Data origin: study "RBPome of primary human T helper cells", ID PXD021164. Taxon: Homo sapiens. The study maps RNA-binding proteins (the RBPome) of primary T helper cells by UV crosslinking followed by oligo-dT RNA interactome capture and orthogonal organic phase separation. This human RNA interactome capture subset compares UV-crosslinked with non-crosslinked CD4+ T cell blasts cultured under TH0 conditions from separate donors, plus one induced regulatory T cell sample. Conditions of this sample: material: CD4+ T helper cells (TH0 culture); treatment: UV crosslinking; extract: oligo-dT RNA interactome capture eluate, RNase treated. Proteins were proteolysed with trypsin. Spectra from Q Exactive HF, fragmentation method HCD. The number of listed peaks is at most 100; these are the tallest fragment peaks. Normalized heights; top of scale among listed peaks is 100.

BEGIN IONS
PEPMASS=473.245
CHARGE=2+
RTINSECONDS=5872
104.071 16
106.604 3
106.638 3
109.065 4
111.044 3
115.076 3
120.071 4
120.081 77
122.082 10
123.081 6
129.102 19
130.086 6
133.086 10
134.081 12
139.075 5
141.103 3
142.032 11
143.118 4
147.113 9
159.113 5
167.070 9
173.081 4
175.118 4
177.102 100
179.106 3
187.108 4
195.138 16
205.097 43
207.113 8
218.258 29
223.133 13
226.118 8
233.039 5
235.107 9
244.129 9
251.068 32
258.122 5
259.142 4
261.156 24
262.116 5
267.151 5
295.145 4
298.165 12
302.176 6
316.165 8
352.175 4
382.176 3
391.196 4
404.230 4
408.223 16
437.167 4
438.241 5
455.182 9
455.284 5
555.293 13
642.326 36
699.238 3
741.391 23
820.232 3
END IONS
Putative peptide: GFVSFFNK 0.99
Modified residues: none
Elemental formula: C47H64N10O11
Explained intensity: 59%
Bonds covered: 6 of 7
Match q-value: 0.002
Source protein: Cytotoxic granule associated RNA binding protein TIA1 (TIA1, P31483)
Measured neutral mass: 944.475 Da
Specificity: one end was not made by the enzyme
Order not fixed by the main ion series: G1-F2
Marked peaks:
- y1, 147.11
- y2, 261.16
- y3, 408.22
- y4, 555.29
- y5, 642.33
- y6, 741.39
- b2, 205.10
- b4, 391.20
- y1-H2O, 129.10
- y1-NH3, 130.09
- y2-NH3, 244.13
- a2, 177.10
- internal-VS-CO, 159.11
- internal-VS, 187.11
- internal-SF-CO, 207.11
- internal-SF, 235.11
- internal-FF-CO, 267.15
- internal-FF, 295.15
- internal-SFF, 382.18
- immonium F, 120.08